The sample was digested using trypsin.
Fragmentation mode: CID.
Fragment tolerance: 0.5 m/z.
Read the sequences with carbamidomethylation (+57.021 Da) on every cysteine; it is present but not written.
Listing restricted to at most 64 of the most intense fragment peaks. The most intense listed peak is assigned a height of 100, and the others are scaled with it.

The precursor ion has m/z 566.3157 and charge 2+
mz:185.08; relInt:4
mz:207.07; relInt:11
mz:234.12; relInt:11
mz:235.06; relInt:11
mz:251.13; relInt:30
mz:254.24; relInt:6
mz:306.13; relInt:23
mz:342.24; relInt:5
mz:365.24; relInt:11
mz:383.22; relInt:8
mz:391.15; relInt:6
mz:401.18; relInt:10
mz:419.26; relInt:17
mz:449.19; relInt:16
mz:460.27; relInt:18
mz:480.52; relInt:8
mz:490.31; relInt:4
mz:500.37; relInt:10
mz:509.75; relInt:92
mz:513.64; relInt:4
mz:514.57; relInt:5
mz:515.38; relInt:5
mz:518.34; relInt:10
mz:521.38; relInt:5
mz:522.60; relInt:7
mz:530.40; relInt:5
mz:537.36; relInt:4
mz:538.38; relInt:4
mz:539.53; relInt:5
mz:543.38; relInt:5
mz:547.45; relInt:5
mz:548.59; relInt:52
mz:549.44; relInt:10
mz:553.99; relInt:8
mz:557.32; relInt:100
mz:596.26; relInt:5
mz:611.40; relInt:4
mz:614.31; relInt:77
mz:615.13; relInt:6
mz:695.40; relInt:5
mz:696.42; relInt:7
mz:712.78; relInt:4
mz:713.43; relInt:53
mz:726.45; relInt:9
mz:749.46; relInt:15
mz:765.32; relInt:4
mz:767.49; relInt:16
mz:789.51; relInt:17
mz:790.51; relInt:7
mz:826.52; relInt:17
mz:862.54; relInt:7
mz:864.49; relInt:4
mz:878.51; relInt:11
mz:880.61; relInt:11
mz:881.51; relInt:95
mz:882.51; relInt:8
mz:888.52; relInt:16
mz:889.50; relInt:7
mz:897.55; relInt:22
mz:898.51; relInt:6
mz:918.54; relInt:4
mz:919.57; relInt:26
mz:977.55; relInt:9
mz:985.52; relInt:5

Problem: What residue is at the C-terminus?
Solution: Lysine, symbol K.

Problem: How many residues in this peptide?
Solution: Peptide length = 10 residues.

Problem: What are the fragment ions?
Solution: 383.22 is y3 | 696.42 is y6 | 767.49 is y7 | 881.51 is y8 | 509.75 is y9^2 | 251.13 is b2 | 365.24 is b3 | 749.46 is b7 | 862.54 is b8 | 977.55 is b9 | 864.49 is y8-17 | 234.12 is b2-17 | 419.26 is b4-17 | 537.36 is a5 | 557.32 is prec-18^2 | 882.51 is y8 isotope

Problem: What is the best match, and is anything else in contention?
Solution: IHNAEALLDK(+8.01)
Estimated probability: 0.99
Alternatives: none close

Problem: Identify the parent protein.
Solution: Septation ring formation regulator EzrA (ezrA, A6QHQ1), residues 88 to 97.